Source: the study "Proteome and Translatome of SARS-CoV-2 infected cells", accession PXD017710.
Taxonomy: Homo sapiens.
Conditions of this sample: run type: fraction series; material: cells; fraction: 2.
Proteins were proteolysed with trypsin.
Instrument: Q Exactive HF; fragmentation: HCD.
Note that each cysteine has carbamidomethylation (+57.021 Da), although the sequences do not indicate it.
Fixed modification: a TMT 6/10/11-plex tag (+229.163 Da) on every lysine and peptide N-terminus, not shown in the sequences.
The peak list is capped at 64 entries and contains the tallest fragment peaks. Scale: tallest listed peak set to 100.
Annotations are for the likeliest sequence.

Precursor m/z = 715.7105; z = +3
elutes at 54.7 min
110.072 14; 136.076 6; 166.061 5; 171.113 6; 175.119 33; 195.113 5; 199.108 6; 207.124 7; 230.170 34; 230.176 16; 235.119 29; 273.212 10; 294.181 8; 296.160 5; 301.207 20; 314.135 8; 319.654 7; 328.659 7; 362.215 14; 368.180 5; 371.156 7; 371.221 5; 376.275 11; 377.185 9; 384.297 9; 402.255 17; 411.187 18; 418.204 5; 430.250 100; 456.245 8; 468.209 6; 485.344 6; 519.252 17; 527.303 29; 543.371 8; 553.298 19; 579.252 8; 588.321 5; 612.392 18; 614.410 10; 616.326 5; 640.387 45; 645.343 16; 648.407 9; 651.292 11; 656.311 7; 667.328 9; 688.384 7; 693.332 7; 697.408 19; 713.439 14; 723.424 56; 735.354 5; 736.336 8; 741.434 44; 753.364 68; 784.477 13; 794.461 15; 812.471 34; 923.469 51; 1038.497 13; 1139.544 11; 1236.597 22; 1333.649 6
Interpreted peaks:
- y1 +R, 175.119
- y3 +QD, 418.204
- y4 +T, 519.252
- y5 +H, 656.311
- y5^2, 328.659
- y6 +P, 753.364
- y6^2, 377.185
- y8 +GL, 923.469
- y9 +N(deam), 1038.497
- y10 +T, 1139.544
- y11 +P, 1236.597
- y12 +P, 1333.649
- y12^2, 667.328
- b1 +A, 301.207
- b2 +E, 430.250
- b3 +P, 527.303
- b4 +L, 640.387
- b5 +T, 741.434
- b6 +A, 812.471
- y5-18^2, 319.654
- y6-18, 735.354
- y6-17, 736.336
- y6-18^2, 368.180
- b5-18, 723.424
- b6-18, 794.461
- a1, 273.212
- a2, 402.255
- a4, 612.392
- a5, 713.439
- a6, 784.477
- int. GL, 171.113
- int. PP, 195.113
- int. PT, 199.108
- int. PH-28, 207.124
- int. PH, 235.119
- int. PPT, 296.160
- int. PTN(deam), 314.135
- int. PTN(deam)G, 371.156
- int. PPTN(deam), 411.187
- int. PPTN(deam)G, 468.209
- int. PHTQD, 579.252
- imm. H, 110.072
- intact tag, 230.170
Potential peptides:
* AEPLTAPPTN(deam)GLPHTQDR: confident
Modified residues: deamidation on N10; Molecular formula: C90[13C]4H150N25[15N]O31; Theoretical neutral mass: 2144.1065 Da; Error: +1.5 ppm; Bond coverage: 15 of 17; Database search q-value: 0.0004; From protein: NHS-like protein 3 (NHSL3, Q9P206); Residues: 985-1002